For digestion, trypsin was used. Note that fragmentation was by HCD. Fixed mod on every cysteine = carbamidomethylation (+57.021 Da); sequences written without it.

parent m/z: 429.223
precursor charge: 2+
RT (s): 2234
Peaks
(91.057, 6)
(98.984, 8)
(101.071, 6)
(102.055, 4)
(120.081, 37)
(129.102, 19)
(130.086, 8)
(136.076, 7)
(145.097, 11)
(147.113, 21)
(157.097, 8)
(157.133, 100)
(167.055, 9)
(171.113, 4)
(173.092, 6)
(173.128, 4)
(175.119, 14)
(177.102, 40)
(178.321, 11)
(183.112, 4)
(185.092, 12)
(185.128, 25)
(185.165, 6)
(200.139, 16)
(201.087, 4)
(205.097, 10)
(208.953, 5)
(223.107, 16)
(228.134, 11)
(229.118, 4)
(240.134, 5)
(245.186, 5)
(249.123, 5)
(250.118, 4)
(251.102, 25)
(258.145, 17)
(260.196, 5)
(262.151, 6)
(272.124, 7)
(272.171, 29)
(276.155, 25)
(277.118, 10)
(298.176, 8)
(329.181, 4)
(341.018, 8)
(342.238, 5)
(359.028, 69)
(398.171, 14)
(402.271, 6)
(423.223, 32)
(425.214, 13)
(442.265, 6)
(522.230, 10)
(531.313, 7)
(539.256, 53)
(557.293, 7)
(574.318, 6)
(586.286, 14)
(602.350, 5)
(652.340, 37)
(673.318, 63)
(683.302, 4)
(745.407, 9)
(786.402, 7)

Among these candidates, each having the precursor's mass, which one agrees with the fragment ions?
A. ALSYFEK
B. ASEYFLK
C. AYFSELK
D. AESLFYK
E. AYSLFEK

Candidate A. Matched b and y fragment ions: 7 for A, 3 for B, 3 for C, 4 for D and 4 for E.

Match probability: 99%
Assigned peaks:
- 147.113: y1
- 276.155: y2
- 423.223: y3
- 586.286: y4
- 673.318: y5
- 786.402: y6
- 185.128: b2
- 129.102: y1-18
- 130.086: y1-17
- 258.145: y2-18
- 157.133: a2
- 398.171: int. SYF
- 102.055: imm(E)
- 120.081: imm(F)
- 136.076: imm(Y)